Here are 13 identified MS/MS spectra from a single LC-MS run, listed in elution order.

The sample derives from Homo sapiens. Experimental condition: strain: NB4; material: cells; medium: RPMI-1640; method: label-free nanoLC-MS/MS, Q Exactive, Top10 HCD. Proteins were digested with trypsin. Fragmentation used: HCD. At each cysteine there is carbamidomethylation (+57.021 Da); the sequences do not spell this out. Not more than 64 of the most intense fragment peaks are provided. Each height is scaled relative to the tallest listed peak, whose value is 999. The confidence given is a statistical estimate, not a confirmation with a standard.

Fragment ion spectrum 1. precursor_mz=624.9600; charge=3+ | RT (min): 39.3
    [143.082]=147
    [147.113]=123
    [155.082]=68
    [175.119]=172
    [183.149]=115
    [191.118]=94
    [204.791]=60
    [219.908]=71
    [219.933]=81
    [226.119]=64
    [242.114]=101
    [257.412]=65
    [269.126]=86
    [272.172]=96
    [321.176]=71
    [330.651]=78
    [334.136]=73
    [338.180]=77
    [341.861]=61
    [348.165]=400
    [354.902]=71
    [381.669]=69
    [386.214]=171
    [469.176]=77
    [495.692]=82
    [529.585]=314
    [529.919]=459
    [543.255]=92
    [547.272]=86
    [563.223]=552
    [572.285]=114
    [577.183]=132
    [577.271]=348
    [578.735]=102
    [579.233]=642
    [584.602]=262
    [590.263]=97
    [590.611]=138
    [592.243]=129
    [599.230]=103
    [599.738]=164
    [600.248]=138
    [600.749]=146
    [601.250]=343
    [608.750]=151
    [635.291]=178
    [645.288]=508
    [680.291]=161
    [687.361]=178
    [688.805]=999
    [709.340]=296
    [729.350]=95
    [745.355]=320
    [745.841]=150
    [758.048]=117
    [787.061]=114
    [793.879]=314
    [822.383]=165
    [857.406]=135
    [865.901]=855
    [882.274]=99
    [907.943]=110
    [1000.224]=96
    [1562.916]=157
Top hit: [Carbamyl]-VSGPLSGNSANHHADNPR
Probability correct: 99%
PTMs: carbamylation on the N-terminus | Theoretical neutral mass: 1871.8623 Da | Intensity explained: 44% | Measured neutral mass: 1871.858 Da | Residues the ladder does not order: G7-H12, A14-D15
Fragment annotation: y13++ = 688.805 | y17++ = 865.901 | y12++ = 645.288 | y15+++ 13C = 529.919 | y14++ = 745.355 | y15++ = 793.879 | y15+++ = 529.585 | y6 = 709.340 | y1 = 175.119 | y3 = 386.214 | y16++ = 822.383 | y13-NH3++ = 680.291 | b1 = 143.082 | y5 = 572.285 | internal-SGP = 242.114 | y2 = 272.172 | b3-H2O = 269.126

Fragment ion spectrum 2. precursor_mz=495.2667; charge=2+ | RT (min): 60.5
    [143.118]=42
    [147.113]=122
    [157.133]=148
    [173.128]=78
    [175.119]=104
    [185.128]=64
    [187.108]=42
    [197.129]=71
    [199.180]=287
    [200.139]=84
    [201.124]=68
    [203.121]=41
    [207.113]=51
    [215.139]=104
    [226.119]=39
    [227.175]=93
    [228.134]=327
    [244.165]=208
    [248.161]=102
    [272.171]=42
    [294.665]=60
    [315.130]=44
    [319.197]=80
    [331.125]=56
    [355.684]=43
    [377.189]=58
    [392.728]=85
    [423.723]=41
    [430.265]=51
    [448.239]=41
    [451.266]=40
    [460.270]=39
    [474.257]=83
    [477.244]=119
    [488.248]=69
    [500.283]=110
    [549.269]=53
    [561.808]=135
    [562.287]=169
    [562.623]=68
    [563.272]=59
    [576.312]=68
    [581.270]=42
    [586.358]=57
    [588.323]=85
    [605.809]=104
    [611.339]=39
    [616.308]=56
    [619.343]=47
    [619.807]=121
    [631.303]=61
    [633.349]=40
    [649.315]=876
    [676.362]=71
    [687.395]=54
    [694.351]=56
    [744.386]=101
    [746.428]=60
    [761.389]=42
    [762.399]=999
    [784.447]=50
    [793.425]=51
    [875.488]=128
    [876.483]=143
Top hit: [Carbamyl]-AILSNEATK
Probability correct: 99%
PTMs: carbamylation on the N-terminus | Theoretical neutral mass: 988.5189 Da | Intensity explained: 55% | Measured neutral mass: 988.519 Da | Residues the ladder does not order: none
Fragment annotation: y7 = 762.399 | y6 = 649.315 | b2 = 228.134 | internal-IL-CO = 199.180 | y5 = 562.287 | y8 13C = 876.483 | y8 = 875.488 | y1 = 147.113 | y2 = 248.161 | y7-H2O = 744.386 | internal-IL = 227.175 | a2 = 200.139 | y3 = 319.197 | internal-LS-CO = 173.128 | internal-LS = 201.124 | y6-H2O = 631.303 | internal-SNE = 331.125 | internal-NEA = 315.130 | y4 = 448.239

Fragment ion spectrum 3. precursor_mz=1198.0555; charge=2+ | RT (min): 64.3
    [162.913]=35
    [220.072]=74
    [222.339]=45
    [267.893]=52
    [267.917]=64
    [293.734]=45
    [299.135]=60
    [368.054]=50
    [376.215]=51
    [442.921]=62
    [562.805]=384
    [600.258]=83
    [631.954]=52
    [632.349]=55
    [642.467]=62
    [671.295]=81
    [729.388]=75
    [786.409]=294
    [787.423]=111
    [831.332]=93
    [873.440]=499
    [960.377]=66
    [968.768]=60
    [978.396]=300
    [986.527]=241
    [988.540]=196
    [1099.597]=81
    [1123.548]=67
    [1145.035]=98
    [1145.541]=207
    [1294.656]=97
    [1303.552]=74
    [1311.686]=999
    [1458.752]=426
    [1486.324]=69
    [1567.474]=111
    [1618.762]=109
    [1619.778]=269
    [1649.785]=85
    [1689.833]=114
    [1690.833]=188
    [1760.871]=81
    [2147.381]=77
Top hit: [Acetyl]-M[Oxidation]TSQEAACFPDIISGPQQTQK
Probability correct: 90%
PTMs: acetylation on the N-terminus and oxidation on M1 | Theoretical neutral mass: 2394.0832 Da | Intensity explained: 51% | Measured neutral mass: 2394.096 Da | Residues the ladder does not order: M1-E5, P10-D11, P16-Q18, T19-K21
Fragment annotation: y12 = 1311.686 | y8 = 873.440 | y13 = 1458.752 | y7 = 786.409 | y9 = 986.527 | y15 13C = 1690.833 | y15 = 1689.833 | y14 = 1618.762 | y12-NH3 = 1294.656 | y16 = 1760.871 | y10 = 1099.597 | y6 = 729.388 | y3 = 376.215

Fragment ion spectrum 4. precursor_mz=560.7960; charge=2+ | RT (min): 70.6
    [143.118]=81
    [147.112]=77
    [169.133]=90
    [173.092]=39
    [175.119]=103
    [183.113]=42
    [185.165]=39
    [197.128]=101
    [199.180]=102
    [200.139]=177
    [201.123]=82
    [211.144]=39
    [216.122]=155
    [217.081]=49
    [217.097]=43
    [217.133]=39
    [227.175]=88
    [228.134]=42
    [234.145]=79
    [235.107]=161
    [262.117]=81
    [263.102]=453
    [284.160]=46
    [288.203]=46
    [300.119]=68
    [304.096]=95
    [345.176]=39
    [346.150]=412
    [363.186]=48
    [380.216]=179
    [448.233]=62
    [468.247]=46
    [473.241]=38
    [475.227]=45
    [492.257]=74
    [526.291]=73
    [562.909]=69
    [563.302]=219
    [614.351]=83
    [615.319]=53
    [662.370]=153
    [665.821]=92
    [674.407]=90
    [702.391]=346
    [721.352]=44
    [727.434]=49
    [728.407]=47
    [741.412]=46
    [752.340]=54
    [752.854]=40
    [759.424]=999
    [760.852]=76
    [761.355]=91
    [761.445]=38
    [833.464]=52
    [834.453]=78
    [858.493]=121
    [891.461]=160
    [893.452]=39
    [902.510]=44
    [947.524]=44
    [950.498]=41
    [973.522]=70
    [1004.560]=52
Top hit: FN[Deamidated]VPVSLESK
Probability correct: 99%
PTMs: deamidation on N2 | Theoretical neutral mass: 1119.5812 Da | Intensity explained: 40% | Measured neutral mass: 1119.577 Da | Residues the ladder does not order: S6-L7
Fragment annotation: y7 = 759.424 | b2 = 263.102 | y5 = 563.302 | y7++ = 380.216 | a2 = 235.107 | y6 = 662.370 | y8 = 858.493 | y2 = 234.145 | y1 = 147.112 | y9 = 973.522 | y3 = 363.186 | internal-PVS = 284.160 | y7-H2O = 741.412 | y3-H2O = 345.176

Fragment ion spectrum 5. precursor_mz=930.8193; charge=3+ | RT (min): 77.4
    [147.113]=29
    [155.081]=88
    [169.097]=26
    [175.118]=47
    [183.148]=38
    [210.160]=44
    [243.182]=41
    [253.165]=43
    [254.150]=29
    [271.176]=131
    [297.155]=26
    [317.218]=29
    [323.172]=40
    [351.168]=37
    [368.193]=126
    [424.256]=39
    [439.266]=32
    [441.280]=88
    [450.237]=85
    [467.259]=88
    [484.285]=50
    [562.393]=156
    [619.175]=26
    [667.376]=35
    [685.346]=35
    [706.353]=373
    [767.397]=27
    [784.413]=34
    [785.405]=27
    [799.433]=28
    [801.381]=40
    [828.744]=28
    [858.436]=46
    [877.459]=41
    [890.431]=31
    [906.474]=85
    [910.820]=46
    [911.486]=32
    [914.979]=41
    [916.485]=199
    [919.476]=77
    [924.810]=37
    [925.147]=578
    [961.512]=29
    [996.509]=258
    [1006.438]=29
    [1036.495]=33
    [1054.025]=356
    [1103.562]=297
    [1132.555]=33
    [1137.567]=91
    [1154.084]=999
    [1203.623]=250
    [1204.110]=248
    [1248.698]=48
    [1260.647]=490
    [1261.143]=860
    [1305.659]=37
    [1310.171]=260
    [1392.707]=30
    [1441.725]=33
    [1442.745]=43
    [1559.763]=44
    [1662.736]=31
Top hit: [Carbamyl]-KVNVTVDYIRPASPATETVPAFSER
Probability correct: 95%
PTMs: carbamylation on the N-terminus | Theoretical neutral mass: 2789.4348 Da | Intensity explained: 73% | Measured neutral mass: 2789.436 Da | Residues the ladder does not order: P11-E17, T18-V19, P20-E24
Fragment annotation: y21++ = 1154.084 | y23++ 13C = 1261.143 | parent-NH3+++ = 925.147 | y23++ = 1260.647 | y6 = 706.353 | y19++ = 1054.025 | y20++ = 1103.562 | y24++ = 1310.171 | y18++ = 996.509 | y22++ = 1203.623 | b2 = 271.176 | b3-NH3 = 368.193 | b4-NH3 = 467.259 | y8 = 906.474 | b4 = 484.285 | y1 = 175.118 | y16++ = 858.436 | y15 = 1559.763 | b2-H2O = 253.165 | a2 = 243.182 | y17++ = 914.979 | parent-H2O+++ = 924.810 | b6-NH3 = 667.376 | b2-NH3 = 254.150 | b7 = 799.433 | internal-PA = 169.097

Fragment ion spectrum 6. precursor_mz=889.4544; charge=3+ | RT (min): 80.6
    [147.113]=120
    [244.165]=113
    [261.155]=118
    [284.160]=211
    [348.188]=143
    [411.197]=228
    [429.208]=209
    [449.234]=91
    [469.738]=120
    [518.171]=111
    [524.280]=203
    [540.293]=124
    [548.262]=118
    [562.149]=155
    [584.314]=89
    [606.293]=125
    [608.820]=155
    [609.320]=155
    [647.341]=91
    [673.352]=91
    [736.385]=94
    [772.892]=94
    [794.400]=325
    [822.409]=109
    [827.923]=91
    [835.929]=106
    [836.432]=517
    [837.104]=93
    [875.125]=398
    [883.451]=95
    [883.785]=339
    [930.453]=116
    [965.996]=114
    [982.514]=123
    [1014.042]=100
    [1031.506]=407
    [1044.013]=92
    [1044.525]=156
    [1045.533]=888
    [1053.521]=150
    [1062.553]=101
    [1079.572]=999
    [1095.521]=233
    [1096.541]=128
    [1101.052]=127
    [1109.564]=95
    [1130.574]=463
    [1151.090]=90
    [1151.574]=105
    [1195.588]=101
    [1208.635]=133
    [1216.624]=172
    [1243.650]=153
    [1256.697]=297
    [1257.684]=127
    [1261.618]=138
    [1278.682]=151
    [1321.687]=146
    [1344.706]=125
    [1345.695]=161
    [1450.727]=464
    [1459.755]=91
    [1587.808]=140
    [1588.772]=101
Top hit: [Carbamyl]-NPETRPSAAQLLEHPFVSSITSNK
Probability correct: 90%
PTMs: carbamylation on the N-terminus | Theoretical neutral mass: 2665.3460 Da | Intensity explained: 43% | Measured neutral mass: 2665.341 Da | Residues the ladder does not order: P2-Q10, F16-V17, S18-I20
Fragment annotation: y10 = 1079.572 | b13 = 1450.727 | parent-NH3+++ = 883.785 | b14++ = 794.400 | b10 = 1095.521 | y11 = 1216.624 | b19-NH3++ = 1044.525 | y11++ = 608.820 | y11++ 13C = 609.320 | b12 = 1321.687 | y3 = 348.188 | b14 = 1587.808 | b20-NH3++ = 1101.052 | y10++ = 540.293 | y9 = 982.514 | y1 = 147.113 | b10++ = 548.262 | y2 = 261.155 | b17++ = 965.996 | b21-NH3++ = 1151.574 | y10-NH3 = 1062.553 | parent-H2O+++ = 883.451 | b20++ = 1109.564 | y7 = 736.385 | y23+++ = 837.104 | b19-H2O++ = 1044.013 | y4 = 449.234 | b21-H2O++ = 1151.090

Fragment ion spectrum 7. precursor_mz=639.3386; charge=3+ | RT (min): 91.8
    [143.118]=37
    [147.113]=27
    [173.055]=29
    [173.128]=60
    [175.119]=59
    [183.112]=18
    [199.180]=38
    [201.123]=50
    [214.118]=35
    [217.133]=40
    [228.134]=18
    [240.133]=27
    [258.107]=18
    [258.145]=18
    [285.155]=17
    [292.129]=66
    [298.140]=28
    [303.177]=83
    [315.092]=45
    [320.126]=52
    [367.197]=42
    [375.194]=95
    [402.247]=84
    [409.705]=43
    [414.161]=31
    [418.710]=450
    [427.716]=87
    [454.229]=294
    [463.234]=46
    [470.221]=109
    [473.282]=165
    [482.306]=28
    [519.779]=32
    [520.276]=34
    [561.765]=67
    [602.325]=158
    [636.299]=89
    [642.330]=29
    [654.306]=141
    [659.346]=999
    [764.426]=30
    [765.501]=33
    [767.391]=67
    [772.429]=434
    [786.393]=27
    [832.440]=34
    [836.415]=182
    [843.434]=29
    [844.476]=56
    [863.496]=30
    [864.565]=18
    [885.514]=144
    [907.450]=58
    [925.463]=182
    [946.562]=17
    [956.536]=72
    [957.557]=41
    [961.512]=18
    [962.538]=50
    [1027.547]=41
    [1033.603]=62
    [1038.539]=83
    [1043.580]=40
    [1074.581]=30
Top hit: [Carbamyl]-M[Oxidation]SQVAPSLSALIGEAVGAR
Probability correct: 90%
PTMs: carbamylation on the N-terminus and oxidation on M1 | Theoretical neutral mass: 1914.9833 Da | Intensity explained: 42% | Measured neutral mass: 1914.994 Da | Residues the ladder does not order: M1-L8, S9-A10, G17-A18
Fragment annotation: y7 = 659.346 | y8 = 772.429 | y5 = 473.282 | y6 = 602.325 | y9 = 885.514 | y4 = 402.247 | y3 = 303.177 | internal-SL-CO = 173.128 | y1 = 175.119 | internal-SL = 201.123 | y11 = 1043.580 | internal-SL-H2O = 183.112 | internal-QV = 228.134 | internal-GEA = 258.107

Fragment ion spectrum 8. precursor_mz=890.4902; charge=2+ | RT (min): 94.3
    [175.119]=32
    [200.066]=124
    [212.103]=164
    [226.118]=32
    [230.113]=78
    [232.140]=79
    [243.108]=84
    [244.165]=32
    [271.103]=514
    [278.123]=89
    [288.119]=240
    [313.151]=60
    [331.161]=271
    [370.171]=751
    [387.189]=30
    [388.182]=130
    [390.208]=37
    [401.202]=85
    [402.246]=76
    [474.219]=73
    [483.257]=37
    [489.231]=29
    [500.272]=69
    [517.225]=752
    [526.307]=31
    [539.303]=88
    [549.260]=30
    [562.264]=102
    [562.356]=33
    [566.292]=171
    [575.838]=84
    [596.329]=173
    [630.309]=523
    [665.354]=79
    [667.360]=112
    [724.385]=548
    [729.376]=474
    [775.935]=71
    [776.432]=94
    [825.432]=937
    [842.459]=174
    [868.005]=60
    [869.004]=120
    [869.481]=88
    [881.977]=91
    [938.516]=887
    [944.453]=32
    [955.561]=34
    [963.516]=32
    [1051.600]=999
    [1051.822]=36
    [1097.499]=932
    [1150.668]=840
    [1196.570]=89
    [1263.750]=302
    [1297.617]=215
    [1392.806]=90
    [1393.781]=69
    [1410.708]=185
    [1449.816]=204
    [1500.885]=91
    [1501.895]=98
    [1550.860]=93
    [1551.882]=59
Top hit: [Carbamyl]-SVTGEIVLITGAGHGIGR
Probability correct: 99%
PTMs: carbamylation on the N-terminus | Theoretical neutral mass: 1778.9639 Da | Intensity explained: 72% | Measured neutral mass: 1778.966 Da | Residues the ladder does not order: S1-V2, G15-I16
Fragment annotation: y11 = 1051.600 | y9 = 825.432 | y10 = 938.516 | y12 = 1150.668 | b5 = 517.225 | b4-H2O = 370.171 | y8 = 724.385 | b6 = 630.309 | b7 = 729.376 | y13 = 1263.750 | b3 = 331.161 | internal-TGE = 288.119 | y15 = 1449.816 | b8 = 842.459 | y6 = 596.329 | b2-H2O = 212.103 | b4 = 388.182 | y7 = 667.360 | y16++ 13C = 776.432 | y16 = 1550.860 | parent-NH3++ = 881.977 | y14 = 1392.806 | y5 = 539.303 | internal-TGEI = 401.202 | y12++ = 575.838 | y2 = 232.140 | b2 = 230.113 | y4 = 402.246 | y16++ = 775.935 | b3-H2O = 313.151 | y1 = 175.119 | y11++ = 526.307 | internal-VTGE = 387.189 | a5 = 489.231

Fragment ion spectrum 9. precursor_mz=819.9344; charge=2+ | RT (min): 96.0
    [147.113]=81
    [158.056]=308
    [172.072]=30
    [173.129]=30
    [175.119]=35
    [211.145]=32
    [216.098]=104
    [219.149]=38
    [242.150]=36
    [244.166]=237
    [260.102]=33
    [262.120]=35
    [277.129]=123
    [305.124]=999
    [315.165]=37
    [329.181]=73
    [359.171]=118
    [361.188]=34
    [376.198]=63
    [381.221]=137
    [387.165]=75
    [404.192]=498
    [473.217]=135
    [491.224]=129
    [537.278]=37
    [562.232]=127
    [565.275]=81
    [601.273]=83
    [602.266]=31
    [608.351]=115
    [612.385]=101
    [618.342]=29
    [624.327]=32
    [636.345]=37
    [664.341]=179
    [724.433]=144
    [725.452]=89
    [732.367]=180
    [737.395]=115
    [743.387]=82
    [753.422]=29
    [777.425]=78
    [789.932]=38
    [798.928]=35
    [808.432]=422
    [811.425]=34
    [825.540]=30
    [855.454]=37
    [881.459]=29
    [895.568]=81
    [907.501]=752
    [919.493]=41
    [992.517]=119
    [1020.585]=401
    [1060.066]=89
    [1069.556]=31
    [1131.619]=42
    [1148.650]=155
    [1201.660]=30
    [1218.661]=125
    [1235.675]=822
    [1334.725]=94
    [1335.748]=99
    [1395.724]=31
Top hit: [Carbamyl]-NFVSQIVAENLHPK
Probability correct: 99%
PTMs: carbamylation on the N-terminus | Theoretical neutral mass: 1637.8526 Da | Intensity explained: 73% | Measured neutral mass: 1637.854 Da | Residues the ladder does not order: N10-L11
Fragment annotation: b2 = 305.124 | y11 = 1235.675 | y8 = 907.501 | b3 = 404.192 | y7 = 808.432 | y9 = 1020.585 | b1 = 158.056 | y2 = 244.166 | b6 = 732.367 | y10 = 1148.650 | y3 = 381.221 | b4-H2O = 473.217 | b4 = 491.224 | a2 = 277.129 | y5 = 608.351 | y6 = 737.395 | internal-SQ = 216.098 | b5-H2O = 601.273 | y1 = 147.113 | b3-NH3 = 387.165 | internal-SQI = 329.181 | a3 = 376.198 | y10-NH3 = 1131.619 | internal-VSQ = 315.165 | internal-QI = 242.150 | parent-NH3++ = 811.425 | y11++ = 618.342

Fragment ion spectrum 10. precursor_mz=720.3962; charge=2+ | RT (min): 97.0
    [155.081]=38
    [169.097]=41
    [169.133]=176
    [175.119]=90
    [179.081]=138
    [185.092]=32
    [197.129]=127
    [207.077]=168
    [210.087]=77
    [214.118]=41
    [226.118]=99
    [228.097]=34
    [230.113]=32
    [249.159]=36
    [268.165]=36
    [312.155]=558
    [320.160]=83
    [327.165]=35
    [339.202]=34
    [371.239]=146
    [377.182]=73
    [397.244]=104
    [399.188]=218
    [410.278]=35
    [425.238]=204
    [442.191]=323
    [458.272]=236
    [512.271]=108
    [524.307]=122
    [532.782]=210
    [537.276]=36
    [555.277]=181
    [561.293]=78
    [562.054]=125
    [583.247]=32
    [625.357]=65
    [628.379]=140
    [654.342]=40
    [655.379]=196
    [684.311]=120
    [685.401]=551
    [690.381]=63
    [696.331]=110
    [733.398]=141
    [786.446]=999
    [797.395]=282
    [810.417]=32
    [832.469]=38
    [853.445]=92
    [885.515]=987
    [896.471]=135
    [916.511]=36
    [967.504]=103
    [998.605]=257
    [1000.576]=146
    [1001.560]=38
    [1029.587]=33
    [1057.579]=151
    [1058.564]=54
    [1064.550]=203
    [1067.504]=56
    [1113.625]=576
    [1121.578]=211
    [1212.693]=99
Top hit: [Carbamyl]-SPVDIVTGGISPVR
Probability correct: 99%
PTMs: carbamylation on the N-terminus | Theoretical neutral mass: 1438.7780 Da | Intensity explained: 63% | Measured neutral mass: 1438.778 Da | Residues the ladder does not order: G9-I10, P12-V13
Fragment annotation: y8 = 786.446 | y9 = 885.515 | y11 = 1113.625 | internal-PVD = 312.155 | y7 = 685.401 | b4 = 442.191 | y10 = 998.605 | y4 = 458.272 | internal-PVDI = 425.238 | y13++ = 655.379 | b5 = 555.277 | internal-PV-CO = 169.133 | y3 = 371.239 | y6 = 628.379 | internal-PV = 197.129 | internal-PVDIV = 524.307 | internal-ISPV = 397.244 | y12 = 1212.693 | y1 = 175.119 | b2-H2O = 210.087 | internal-PVDIVT = 625.357 | b6 = 654.342 | b3 = 327.165 | b2 = 228.097 | internal-SP = 185.092

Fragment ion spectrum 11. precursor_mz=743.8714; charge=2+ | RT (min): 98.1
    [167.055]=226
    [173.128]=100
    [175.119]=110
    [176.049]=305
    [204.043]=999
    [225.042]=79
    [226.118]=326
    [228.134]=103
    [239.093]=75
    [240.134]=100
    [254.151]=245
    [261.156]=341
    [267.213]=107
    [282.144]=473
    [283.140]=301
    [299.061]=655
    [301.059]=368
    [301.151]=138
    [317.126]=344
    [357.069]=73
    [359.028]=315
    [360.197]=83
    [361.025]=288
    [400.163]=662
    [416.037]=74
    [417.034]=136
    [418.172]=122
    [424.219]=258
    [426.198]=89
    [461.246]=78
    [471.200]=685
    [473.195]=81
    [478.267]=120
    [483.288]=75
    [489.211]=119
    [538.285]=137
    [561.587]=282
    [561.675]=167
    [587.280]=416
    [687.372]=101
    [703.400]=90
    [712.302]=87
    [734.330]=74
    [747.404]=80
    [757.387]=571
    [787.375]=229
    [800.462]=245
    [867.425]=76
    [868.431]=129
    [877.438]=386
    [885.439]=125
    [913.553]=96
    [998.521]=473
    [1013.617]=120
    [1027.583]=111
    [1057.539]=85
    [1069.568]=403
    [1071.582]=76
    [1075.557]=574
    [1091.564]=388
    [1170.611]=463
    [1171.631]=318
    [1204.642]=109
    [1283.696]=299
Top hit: [Carbamyl]-CLTALQGLYYNK
Probability correct: 99%
PTMs: carbamylation on the N-terminus | Theoretical neutral mass: 1485.7286 Da | Intensity explained: 44% | Measured neutral mass: 1485.728 Da | Residues the ladder does not order: N11-K12
Fragment annotation: b1 = 204.043 | b4-H2O = 471.200 | b3-H2O = 400.163 | y6 = 757.387 | y8 = 998.521 | y10 = 1170.611 | y4 = 587.280 | y9 = 1069.568 | b2 = 317.126 | y2 = 261.156 | a1 = 176.049 | y11 = 1283.696 | y3 = 424.219 | b7 = 787.375 | y7 = 885.439 | b3 = 418.172 | b4 = 489.211

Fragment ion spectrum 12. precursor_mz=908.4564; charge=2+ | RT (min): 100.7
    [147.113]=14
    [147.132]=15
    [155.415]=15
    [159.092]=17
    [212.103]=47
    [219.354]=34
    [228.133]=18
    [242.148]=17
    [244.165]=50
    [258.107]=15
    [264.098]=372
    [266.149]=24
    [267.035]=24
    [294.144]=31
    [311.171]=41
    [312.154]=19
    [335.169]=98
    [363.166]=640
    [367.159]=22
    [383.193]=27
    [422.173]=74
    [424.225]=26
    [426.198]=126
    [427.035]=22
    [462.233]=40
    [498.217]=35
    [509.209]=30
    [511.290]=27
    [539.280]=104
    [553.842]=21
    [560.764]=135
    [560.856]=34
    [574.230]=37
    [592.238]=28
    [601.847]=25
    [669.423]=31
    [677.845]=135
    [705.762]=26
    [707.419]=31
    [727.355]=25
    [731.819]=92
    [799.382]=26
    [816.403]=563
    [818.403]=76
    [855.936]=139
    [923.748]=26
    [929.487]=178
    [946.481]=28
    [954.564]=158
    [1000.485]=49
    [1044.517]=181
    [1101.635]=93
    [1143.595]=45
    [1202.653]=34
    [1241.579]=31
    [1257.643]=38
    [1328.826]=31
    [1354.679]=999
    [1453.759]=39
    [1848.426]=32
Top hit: [Carbamyl]-GYVVPNVDLPPLCSSR
Probability correct: 99%
PTMs: carbamylation on the N-terminus | Theoretical neutral mass: 1814.8985 Da | Intensity explained: 68% | Measured neutral mass: 1814.898 Da | Residues the ladder does not order: G1-Y2, P10-L12, C13-R16
Fragment annotation: y12 = 1354.679 | b3 = 363.166 | y7 = 816.403 | b2 = 264.098 | y9 = 1044.517 | y8 = 929.487 | y12++ = 677.845 | internal-PNVD = 426.198 | internal-PNVDL = 539.280 | a3 = 335.169 | internal-PN = 212.103 | y10 = 1143.595 | internal-VPN = 311.171 | b4 = 462.233 | y13 = 1453.759 | y11 = 1257.643 | y4 = 509.209 | y7-NH3 = 799.382

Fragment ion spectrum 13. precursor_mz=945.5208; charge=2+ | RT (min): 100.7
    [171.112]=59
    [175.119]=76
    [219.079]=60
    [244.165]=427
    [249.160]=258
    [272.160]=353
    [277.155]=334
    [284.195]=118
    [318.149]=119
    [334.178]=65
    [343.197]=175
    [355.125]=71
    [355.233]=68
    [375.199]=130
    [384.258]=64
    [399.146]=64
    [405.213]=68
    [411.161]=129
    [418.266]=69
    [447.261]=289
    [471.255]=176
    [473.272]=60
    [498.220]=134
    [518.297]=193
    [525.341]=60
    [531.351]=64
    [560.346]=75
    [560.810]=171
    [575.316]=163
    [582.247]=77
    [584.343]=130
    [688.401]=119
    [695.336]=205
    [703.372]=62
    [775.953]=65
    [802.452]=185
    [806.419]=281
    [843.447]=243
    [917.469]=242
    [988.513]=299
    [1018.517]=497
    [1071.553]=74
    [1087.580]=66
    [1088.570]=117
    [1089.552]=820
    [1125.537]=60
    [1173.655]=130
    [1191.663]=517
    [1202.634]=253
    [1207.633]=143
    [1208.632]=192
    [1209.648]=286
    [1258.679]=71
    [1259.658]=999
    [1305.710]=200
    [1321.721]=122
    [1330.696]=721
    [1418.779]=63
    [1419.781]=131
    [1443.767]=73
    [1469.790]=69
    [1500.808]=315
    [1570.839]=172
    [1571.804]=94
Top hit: LYIGLAGLATDVQTVAQ[Deamidated]R
Probability correct: 99%
PTMs: deamidation on Q17 | Theoretical neutral mass: 1889.0258 Da | Intensity explained: 52% | Measured neutral mass: 1889.027 Da | Residues the ladder does not order: L1-Y2, D11-V12, T14-V15, A16-Q17
Fragment annotation: y12 = 1259.658 | y10 = 1089.552 | y13 = 1330.696 | y9 = 1018.517 | internal-TVA = 272.160 | b2 = 277.155 | y15 = 1500.808 | b4 = 447.261 | a2 = 249.160 | y11 = 1202.634 | y8 = 917.469 | internal-GLAT = 343.197 | y5 = 575.316 | y3 = 375.199 | b7 = 688.401 | internal-IGL = 284.195 | y1 = 175.119 | b5 = 560.346 | y10-H2O = 1071.553 | y14 = 1443.767 | internal-IGLA = 355.233 | internal-YIG = 334.178 | y6 = 703.372 | internal-IG = 171.112